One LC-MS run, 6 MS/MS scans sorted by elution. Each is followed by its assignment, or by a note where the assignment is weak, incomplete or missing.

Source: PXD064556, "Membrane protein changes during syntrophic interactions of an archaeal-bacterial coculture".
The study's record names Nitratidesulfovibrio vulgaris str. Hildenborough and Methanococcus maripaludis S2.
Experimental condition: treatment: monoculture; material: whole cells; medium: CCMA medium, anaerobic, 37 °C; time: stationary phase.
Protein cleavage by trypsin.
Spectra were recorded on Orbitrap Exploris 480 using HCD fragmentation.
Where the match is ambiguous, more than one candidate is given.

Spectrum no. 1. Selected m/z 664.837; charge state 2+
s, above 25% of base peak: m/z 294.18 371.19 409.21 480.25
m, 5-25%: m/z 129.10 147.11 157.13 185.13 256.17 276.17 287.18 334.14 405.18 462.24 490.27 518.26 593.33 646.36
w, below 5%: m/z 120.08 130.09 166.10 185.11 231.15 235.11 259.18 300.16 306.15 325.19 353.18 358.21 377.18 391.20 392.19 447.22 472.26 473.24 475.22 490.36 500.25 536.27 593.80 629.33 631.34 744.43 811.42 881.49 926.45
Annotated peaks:
y1 +K	147.11
y4 +DQQ	518.26
y5 +L	631.34
y6 +L	744.43
y7 +H	881.49
y10++ +SSM	593.80
y11++ +A	629.33
b8	811.42
b9 +D	926.45
y1-H2O	129.10
y1-NH3	130.09
y4-H2O	500.25
Suggested sequence: AASSMHLLDQQK - 90%
From protein: H(2)-forming methylenetetrahydromethanopterin dehydrogenase related protein (hmdII, Q6LWJ3)

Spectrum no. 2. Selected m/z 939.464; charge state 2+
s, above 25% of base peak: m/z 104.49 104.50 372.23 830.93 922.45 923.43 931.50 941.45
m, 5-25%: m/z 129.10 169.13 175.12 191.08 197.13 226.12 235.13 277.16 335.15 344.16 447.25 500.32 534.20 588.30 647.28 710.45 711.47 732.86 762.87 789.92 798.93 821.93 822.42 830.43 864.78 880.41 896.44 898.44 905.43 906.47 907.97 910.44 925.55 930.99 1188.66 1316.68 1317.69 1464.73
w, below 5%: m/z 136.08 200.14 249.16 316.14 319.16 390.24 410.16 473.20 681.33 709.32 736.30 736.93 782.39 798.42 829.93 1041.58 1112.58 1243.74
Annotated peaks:
y3 +PQK	372.23
y4 +K	500.32
y6 +PI	710.45
y8 +NT	925.55
y11 +EFD	1316.68
y14++ +PVM(+15.99)	830.43
b3 +SMP	316.14
y1-H2O	129.10
y14-CH4SO++	798.42
y14-NH3++	821.93
a2	191.08
Suggested sequence: SMPVM(+15.99)EFDNTPIKPQK - 85%; else something unlisted - 15%
From protein: Acetolactate synthase (ilvB, Q6LZH8)

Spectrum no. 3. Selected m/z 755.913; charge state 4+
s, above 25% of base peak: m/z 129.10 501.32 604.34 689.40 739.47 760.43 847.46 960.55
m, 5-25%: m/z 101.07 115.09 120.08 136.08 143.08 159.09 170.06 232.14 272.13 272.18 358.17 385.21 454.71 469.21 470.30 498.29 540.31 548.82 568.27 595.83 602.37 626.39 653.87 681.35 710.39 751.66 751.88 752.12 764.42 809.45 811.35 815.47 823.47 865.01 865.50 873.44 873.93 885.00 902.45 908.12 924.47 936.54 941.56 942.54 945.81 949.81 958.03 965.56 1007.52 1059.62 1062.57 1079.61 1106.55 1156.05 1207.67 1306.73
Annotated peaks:
y14++	815.47
y15++ +V	865.01
y16++ +W	958.03
b7	811.35
b8++ +P	454.71
b10 +VV	1106.55
b16-NH3++	873.44
precursor-NH3++++	751.66
imm(Q)	101.07
imm(W)	159.09
y15++ 13C	865.50
b16-NH3++ 13C	873.93
Suggested sequence: SQSHEIEPVVWVGKEGIEKTIEEIKR - 60%; else something unlisted - 40%
Likely also present: AAELLKIPENQVLSASTGVIGR/3 at m/z 756.10, with b2 143.08, y2 232.14, b3 272.13, b4 385.21, b5 498.29, y5 501.32, y6 602.37, b6 626.39, y7 689.40, b7 739.47, y8 760.43, y9 847.46, y10 960.55, b9 965.56, y11 1059.62, b10 1079.61, b11 1207.67

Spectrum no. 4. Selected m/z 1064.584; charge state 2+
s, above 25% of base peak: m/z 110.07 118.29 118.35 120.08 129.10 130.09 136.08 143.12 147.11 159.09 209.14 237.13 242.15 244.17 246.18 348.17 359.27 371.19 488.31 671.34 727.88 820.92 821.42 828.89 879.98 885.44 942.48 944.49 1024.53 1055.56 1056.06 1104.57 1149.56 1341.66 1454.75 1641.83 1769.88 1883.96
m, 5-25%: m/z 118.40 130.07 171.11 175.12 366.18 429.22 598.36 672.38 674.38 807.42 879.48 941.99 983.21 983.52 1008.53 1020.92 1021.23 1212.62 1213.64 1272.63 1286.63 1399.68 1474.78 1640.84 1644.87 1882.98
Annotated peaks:
y1 +K	147.11
y2 +V	246.18
y3 +I	359.27
y4 +E	488.31
y5 +W	674.38
y12	1474.78
y14 +GL	1644.87
y15++ +L	879.48
b2 +LQ	242.15
b3 +E	371.19
b11	1212.62
b12 +E	1341.66
b12++	671.34
b13 +L	1454.75
b13++	727.88
b14 +W	1640.84
b14++	820.92
b15 +E	1769.88
b15++	885.44
b16 +I	1882.98
b16++	941.99
y1-H2O	129.10
y1-NH3	130.09
precursor-H2O++	1055.56
precursor-NH3++	1056.06
LG-CO internal	143.12
LG internal	171.11
ELW internal	429.22
imm(W)	159.09
b14++ 13C	821.42
y15++ 13C	879.98
b16++ 13C	942.48
b14 13C	1641.83
Suggested sequence: LQELGLEASRDELWEIVK - 90%
From protein: 2-oxosuberate synthase, first step (aksA, Q6M0W5)

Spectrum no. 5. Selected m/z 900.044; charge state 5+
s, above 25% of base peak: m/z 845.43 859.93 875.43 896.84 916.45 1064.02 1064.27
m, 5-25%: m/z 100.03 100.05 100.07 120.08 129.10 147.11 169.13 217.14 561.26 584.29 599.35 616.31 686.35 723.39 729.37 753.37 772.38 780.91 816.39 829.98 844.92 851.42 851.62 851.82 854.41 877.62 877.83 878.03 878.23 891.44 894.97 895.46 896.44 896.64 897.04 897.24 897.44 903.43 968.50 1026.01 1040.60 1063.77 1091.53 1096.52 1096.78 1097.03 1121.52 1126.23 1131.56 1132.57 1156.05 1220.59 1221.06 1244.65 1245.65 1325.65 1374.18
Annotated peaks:
y1 +K	147.11
y6	599.35
y13++	723.39
y14++ +D	780.91
y15++ +E	845.43
y16++ +V	894.97
y17++ +F	968.50
y18++ +D	1026.01
y19++ +M	1091.53
y20++ +E	1156.05
y21++ +E	1220.59
y23++ +PL	1325.65
y24++ +P	1374.18
y24+++	916.45
b10	1121.52
b10++	561.26
b15++	875.43
b16+++ +P	616.31
b18+++ +PL	686.35
b19+++ +E	729.37
b20+++ +E	772.38
b22+++ +MD	854.41
b23+++ +F	903.43
y1-H2O	129.10
a2	217.14
precursor-H2O^5	896.44
precursor-NH3^5	896.64
imm(F)	120.08
y16++ 13C	895.46
precursor-NH3^5 13C	896.84
precursor-NH3^5 13C2	897.04
precursor-NH3^5 13C3	897.24
Suggested sequence: IMGHRQPGEDYKTVHPPLEEMDFVEDYARDLVEPLNGAK - 90%
From protein: Methyl-coenzyme M reductase subunit gamma (mcrG, Q6LWZ6)

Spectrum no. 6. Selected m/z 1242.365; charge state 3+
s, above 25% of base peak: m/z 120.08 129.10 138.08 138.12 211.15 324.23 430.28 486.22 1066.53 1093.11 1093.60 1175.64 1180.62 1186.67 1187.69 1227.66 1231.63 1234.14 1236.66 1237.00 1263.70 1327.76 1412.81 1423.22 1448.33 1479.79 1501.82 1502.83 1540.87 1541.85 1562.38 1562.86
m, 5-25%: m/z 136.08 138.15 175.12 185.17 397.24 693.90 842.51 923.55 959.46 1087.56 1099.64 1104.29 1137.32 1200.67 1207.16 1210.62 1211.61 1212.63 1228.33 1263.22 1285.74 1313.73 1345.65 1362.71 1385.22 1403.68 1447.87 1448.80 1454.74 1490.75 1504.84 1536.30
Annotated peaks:
y1 +R	175.12
y4 +ALA	430.28
y8	842.51
y10 +EK	1099.64
y11 +S	1186.67
y12 +V	1285.74
y13++ +T	693.90
y14 +D	1501.82
y21++	1093.11
y24++ +LNI	1263.22
b10	959.46
b12 +LK	1200.67
b13 +L	1313.73
b15 +NI	1540.87
b5-H2O	486.22
b18-H2O++	923.55
b29-H2O++	1490.75
precursor-NH3+++	1236.66
IPI internal	324.23
precursor-NH3+++ 13C	1237.00
y14 13C	1502.83
Suggested sequence: TTDVSVDIAGLKLNIPIISAAMDTVSEKDLAIALAR - 90%
From protein: Inosine-5'-monophosphate dehydrogenase (guaB, Q6M0Y5)